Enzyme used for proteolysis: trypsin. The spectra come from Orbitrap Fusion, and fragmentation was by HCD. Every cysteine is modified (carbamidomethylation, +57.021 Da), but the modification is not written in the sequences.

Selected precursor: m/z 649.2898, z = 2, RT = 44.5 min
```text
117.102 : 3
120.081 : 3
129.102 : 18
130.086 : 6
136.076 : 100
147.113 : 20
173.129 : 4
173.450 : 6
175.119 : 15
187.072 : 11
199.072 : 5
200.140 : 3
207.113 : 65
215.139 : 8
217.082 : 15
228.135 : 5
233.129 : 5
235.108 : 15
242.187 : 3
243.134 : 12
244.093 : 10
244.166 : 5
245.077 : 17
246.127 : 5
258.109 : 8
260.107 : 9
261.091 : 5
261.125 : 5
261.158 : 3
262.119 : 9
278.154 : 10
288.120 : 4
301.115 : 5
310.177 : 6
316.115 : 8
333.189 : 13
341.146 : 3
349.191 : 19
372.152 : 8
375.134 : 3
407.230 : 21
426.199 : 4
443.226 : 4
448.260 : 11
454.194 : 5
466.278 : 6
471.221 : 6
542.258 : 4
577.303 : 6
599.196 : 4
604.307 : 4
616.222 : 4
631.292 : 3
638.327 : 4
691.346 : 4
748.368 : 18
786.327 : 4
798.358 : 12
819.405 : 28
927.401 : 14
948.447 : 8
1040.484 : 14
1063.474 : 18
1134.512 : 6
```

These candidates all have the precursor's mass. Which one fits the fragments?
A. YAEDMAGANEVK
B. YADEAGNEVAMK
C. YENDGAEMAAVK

Selected: B, YADEAGNEVAMK.

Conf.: almost certain, 99%
Assignments: [(129.102, "y1-H2O"), (130.086, "y1-NH3"), (136.076, "imm Y"), (147.113, "y1"), (187.072, "internal-AD"), (207.113, "a2"), (217.082, "internal-DE-CO"), (235.108, "b2"), (244.093, "internal-NE"), (245.077, "internal-DE"), (258.109, "internal-EAG"), (261.125, "y2-NH3"), (278.154, "y2"), (301.115, "internal-GNE"), (316.115, "internal-ADE"), (349.191, "y3"), (372.152, "internal-EAGN"), (448.260, "y4"), (577.303, "y5"), (691.346, "y6"), (748.368, "y7"), (819.405, "y8"), (948.447, "y9"), (1063.474, "y10"), (1134.512, "y11")]